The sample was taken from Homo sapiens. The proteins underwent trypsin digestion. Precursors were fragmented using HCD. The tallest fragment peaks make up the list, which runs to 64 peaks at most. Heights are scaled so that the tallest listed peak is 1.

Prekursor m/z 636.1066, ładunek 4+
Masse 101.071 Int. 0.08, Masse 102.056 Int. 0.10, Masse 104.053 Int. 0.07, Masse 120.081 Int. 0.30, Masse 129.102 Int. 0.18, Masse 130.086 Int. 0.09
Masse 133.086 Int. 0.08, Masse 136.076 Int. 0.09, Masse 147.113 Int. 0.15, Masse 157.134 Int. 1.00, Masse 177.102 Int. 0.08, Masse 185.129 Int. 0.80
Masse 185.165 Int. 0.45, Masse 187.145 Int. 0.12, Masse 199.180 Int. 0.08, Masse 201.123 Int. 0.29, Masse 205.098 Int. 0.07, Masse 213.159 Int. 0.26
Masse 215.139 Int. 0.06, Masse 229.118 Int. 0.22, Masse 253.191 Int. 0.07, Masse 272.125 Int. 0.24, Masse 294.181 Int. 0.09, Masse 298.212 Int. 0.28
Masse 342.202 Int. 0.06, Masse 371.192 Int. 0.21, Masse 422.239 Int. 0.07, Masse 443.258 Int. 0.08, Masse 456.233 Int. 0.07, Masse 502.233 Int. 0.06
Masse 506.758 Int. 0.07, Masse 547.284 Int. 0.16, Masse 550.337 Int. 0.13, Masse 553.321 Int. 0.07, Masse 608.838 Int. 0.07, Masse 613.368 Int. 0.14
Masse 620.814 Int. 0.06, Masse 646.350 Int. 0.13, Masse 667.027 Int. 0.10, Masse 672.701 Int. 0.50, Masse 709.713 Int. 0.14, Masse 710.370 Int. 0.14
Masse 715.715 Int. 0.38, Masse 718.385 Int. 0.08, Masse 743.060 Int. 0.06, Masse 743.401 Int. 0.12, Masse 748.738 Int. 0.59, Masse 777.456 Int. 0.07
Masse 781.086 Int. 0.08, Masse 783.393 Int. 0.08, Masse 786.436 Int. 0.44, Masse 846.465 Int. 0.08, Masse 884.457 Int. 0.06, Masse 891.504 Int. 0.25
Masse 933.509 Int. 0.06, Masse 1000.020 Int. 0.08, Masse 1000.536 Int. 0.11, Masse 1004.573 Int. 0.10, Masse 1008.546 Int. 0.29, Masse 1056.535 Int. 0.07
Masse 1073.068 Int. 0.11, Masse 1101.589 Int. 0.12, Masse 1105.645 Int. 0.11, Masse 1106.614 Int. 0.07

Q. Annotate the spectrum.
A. 147.113 y1+ +K | 294.181 y2+ +F | 422.239 y3+ +Q | 550.337 y4+ +K | 777.456 y6+ +NI | 891.504 y7+ +N | 1105.645 y9+ +TL | 553.321 y9++ | 1008.546 y17++ | 672.701 y17+++ | 1073.068 y18++ +E | 715.715 y18+++ | 748.738 y19+++ +V | 786.436 y20+++ +I | 185.129 b2+ +AL | 298.212 b3+ +I | 129.102 y1-H2O+ | 130.086 y1-NH3+ | 608.838 y10-NH3++ | 646.350 b12-NH3++ | 710.370 b13-NH3++ | 157.134 a2+ | 185.165 int IV-CO | 187.145 int TL-CO | 201.123 int VE-CO | 213.159 int IV | 215.139 int TL | 229.118 int VE | 342.202 int IVE | 101.071 imm. Q | 102.056 imm. E | 120.081 imm. F

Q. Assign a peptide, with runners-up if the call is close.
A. ALIVEPSRELAEQTLNNIKQFK
Confidence: confident

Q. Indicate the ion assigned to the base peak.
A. Ion: a2+. m/z: 157.134. Corresponds to the first 2 residues (AL), charge 1+, minus CO.

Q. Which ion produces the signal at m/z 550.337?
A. The ion at m/z 550.337 is y4+, corresponding to the last 4 residues (KQFK), charge 1+.